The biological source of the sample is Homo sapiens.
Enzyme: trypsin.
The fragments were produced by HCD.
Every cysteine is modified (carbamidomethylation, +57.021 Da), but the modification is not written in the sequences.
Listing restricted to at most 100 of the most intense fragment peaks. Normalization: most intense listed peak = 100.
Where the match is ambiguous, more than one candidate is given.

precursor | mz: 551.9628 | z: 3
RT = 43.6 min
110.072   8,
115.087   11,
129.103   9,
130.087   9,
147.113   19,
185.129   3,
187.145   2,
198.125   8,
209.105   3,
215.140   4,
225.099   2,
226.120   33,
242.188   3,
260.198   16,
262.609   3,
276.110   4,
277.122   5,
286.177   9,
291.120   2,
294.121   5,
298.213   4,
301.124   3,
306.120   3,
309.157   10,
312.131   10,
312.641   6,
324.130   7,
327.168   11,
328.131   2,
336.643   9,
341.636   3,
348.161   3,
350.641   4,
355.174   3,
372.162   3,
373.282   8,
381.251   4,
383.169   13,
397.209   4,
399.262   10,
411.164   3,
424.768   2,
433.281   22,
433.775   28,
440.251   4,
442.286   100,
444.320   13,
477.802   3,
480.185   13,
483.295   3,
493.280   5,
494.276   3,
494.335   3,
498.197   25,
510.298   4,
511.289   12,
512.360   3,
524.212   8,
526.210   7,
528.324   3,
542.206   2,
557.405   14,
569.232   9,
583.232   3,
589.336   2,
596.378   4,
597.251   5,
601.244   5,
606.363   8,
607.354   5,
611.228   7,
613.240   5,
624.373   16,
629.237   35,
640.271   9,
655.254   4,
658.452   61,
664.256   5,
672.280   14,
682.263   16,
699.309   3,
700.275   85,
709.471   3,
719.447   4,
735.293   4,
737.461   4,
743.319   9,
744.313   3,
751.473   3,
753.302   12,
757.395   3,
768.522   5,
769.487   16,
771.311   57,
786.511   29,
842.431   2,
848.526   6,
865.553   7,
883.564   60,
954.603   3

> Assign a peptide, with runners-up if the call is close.
1) SSHADMAAPQTLALLK [0.99]

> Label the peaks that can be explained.
m/z 110.072: imm H
m/z 129.103: y_1-H2O
m/z 130.087: y_1-NH3
m/z 147.113: y_1
m/z 185.129: internal LA
m/z 187.145: y_3++
m/z 198.125: internal PQ-CO
m/z 209.105: internal HA
m/z 215.140: internal TL
m/z 225.099: internal SH
m/z 226.120: internal PQ
m/z 242.188: y_2-H2O
m/z 260.198: y_2
m/z 286.177: internal TLA
m/z 294.121: b_3-H2O
m/z 298.213: internal LAL
m/z 306.120: b_6-H2O++
m/z 309.157: internal PQT-H2O
m/z 312.131: b_3
m/z 324.130: internal HAD
m/z 327.168: internal PQT
m/z 341.636: b_7-H2O++
m/z 350.641: b_7++
m/z 355.174: a_4
m/z 373.282: y_3
m/z 383.169: b_4
m/z 399.262: internal TLAL
m/z 411.164: internal SHAD
m/z 433.281: y_8-H2O++
m/z 433.775: y_8-NH3++
m/z 440.251: internal PQTL
m/z 442.286: y_8++
m/z 444.320: y_4
m/z 477.802: y_9++
m/z 480.185: b_5-H2O
m/z 498.197: b_5
m/z 511.289: internal PQTLA
m/z 557.405: y_5
m/z 601.244: a_6
m/z 611.228: b_6-H2O
m/z 624.373: internal PQTLAL
m/z 629.237: b_6
m/z 658.452: y_6
m/z 672.280: a_7
m/z 682.263: b_7-H2O
m/z 700.275: b_7
m/z 743.319: a_8
m/z 753.302: b_8-H2O
m/z 769.487: y_7-NH3
m/z 771.311: b_8
m/z 786.511: y_7
m/z 865.553: y_8-H2O
m/z 883.564: y_8
m/z 954.603: y_9

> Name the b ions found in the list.
b3, b4, b5, b6, b7 and b8.

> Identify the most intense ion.
m/z 442.286 is due to y_8++, that is, the last 8 residues (PQTLALLK), charge 2+.

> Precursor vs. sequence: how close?
The deviation from the calculated m/z of 551.9591 is +6.6 ppm.

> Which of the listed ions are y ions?
y1, y2, y3, y4, y5, y6, y7, y8 and y9.